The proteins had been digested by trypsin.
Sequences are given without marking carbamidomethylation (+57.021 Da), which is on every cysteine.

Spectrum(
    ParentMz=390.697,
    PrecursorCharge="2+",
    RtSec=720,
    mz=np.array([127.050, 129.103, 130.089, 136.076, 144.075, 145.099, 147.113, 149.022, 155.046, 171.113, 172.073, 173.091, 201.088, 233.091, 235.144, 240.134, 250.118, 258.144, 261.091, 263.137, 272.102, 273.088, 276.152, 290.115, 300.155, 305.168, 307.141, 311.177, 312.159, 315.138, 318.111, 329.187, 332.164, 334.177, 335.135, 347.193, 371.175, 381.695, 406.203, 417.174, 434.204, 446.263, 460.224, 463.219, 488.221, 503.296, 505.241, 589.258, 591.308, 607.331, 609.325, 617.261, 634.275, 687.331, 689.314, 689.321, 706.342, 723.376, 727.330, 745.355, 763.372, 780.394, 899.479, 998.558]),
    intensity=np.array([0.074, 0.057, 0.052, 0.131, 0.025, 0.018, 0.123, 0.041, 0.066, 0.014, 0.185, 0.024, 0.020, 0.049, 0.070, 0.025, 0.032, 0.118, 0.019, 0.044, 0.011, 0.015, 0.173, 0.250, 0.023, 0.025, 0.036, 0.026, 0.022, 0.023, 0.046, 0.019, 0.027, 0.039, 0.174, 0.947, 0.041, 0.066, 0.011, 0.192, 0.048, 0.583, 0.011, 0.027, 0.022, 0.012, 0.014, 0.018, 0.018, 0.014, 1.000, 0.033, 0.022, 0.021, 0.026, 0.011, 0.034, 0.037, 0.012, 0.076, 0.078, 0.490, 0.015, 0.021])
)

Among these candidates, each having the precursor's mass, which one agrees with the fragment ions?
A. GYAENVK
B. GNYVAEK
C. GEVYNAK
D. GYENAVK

B, peptide GNYVAEK. How many b and y ions match? 3 for A, 11 for B, 3 for C and 3 for D.

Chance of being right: 99%
What each peak is:
m/z 129.103: y1-H2O
m/z 130.089: y1-NH3
m/z 136.076: imm(Y)
m/z 144.075: a2
m/z 147.113: y1
m/z 155.046: b2-NH3
m/z 171.113: int. VA
m/z 172.073: b2
m/z 173.091: int. AE-CO
m/z 201.088: int. AE
m/z 235.144: int. YV-CO
m/z 258.144: y2-H2O
m/z 263.137: int. YV
m/z 276.152: y2
m/z 300.155: int. VAE
m/z 305.168: y5^2
m/z 307.141: a3
m/z 318.111: b3-NH3
m/z 329.187: y3-H2O
m/z 334.177: int. YVA
m/z 335.135: b3
m/z 347.193: y3
m/z 381.695: p-H2O^2
m/z 406.203: a4
m/z 417.174: b4-NH3
m/z 434.204: b4
m/z 446.263: y4
m/z 463.219: int. YVAE
m/z 488.221: b5-NH3
m/z 505.241: b5
m/z 591.308: y5-H2O
m/z 609.325: y5
m/z 617.261: b6-NH3
m/z 706.342: y6-NH3
m/z 723.376: y6
m/z 780.394: p